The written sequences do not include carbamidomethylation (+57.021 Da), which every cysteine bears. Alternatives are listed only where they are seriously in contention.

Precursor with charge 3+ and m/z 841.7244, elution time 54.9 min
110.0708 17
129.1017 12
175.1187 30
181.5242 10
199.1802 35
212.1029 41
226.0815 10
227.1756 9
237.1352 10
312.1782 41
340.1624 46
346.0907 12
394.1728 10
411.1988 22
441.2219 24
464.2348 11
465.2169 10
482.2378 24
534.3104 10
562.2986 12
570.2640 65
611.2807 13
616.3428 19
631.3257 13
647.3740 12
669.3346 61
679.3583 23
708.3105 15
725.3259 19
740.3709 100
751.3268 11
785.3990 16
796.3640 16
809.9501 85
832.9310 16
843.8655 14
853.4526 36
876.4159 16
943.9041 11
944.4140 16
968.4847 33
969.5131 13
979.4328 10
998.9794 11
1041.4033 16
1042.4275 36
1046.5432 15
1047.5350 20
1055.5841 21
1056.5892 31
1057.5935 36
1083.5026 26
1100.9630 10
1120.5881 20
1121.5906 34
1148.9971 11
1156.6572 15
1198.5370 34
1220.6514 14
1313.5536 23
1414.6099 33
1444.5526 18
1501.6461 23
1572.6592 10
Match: LLPNQAAENASTDDDDLAVEEHR, probability 0.99
Calculated mass: 2522.1521 Da; Mass error: -0.3 ppm; Matched intensity: 56%; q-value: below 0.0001; Taxon: Toxoplasma gondii; Order not fixed by the main ion series: P3-Q5, A7-E8
Peak identities: 110.0708 imm(H), 175.1187 y1, 199.1802 a2, 212.1029 int PN, 227.1756 b2, 312.1782 y2, 340.1624 int PNQ, 346.0907 int DDD, 411.1988 int PNQA, 441.2219 y3, 482.2378 int PNQAA, 570.2640 y4, 611.2807 int PNQAAE, 669.3346 y5, 740.3709 y6, 751.3268 y13^2+, 843.8655 y15^2+, 853.4526 y7, 943.9041 y17^2+, 944.4140 y17^2+ isotope, 968.4847 y8, 979.4328 y18^2+, 1083.5026 y9, 1148.9971 y21^2+, 1198.5370 y10, 1313.5536 y11, 1414.6099 y12, 1501.6461 y13, 1572.6592 y14

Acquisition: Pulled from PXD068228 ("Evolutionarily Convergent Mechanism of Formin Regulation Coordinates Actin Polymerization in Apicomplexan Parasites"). Species: Toxoplasma gondii ME49. Bead-bound proteins boiled in reducing buffer, partly separated on 12% Bis-Tris gel, Coomassie-stained, excised, reduced, alkylated, trypsin-digested in gel; 2 h C18 nanoLC on Orbitrap Eclipse, data-dependent HCD MS2. The sample: strain: ME49; extract: in-gel tryptic digest. The digestion used trypsin. Source instrument: Orbitrap Eclipse.